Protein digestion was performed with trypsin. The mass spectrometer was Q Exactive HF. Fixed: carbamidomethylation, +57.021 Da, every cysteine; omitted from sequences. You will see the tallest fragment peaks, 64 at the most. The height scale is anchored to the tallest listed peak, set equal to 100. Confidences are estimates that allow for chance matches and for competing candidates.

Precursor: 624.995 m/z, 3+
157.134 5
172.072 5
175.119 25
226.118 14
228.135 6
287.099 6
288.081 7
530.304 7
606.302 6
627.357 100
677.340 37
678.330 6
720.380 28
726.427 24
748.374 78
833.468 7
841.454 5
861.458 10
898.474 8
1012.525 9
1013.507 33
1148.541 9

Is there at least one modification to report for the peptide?
No.

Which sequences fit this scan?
{"ARGYSAAAINGDVPQVQR": "very strong, 99%"}

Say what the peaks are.
y5 = 627.357, b8 = 748.374, b7 = 677.340, a8 = 720.380, y1 = 175.119, y6 = 726.427, int(PQ) = 226.118, b9 = 861.458, y9 = 1012.525, y8 = 898.474, y4 = 530.304, a9 = 833.468, int(NGD) = 287.099, int(IN) = 228.135, b6 = 606.302, y7 = 841.454, int(NG) = 172.072

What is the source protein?
ATP-dependent RNA helicase DeaD (deaD, A0AAD4A0C5, Microbacterium maritypicum), residues 274 to 291; it is shared, with other genes numbering 1.